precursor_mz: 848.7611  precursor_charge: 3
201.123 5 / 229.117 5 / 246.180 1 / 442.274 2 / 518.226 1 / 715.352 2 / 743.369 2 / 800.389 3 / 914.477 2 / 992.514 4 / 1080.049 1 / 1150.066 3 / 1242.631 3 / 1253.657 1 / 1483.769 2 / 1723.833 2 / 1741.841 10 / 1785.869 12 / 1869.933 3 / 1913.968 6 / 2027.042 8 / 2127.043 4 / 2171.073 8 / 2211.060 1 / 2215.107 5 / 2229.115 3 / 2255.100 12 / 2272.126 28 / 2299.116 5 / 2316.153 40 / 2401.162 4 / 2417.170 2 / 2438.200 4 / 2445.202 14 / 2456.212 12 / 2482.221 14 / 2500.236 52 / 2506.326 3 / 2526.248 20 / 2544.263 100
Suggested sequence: VETGMIKPGMVVTFAPTGLTTEVK + a calcium ion in place of two protons (+37.947 Da) (site open) - 0.40; alternatively other - 0.60
Observed mass: 2543.261 Da
Peak labels:
y2+	246.180
y17+	1785.869
y18+	1913.968
y19+	2027.042
y21+	2215.107
y22+	2316.153
y23+	2445.202
b2+	229.117
b5+	518.226
a2+	201.123
parent+	2544.263

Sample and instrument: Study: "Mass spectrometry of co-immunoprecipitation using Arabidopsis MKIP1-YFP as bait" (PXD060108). The sample originates from Arabidopsis thaliana. Experimental condition: strain: Col-0; extract: anti-YFP co-immunoprecipitate. Digestion protease: trypsin. The peptides were measured on Q Exactive. Processing: isotope clusters collapsed and converted to charge 1; other peaks left as measured.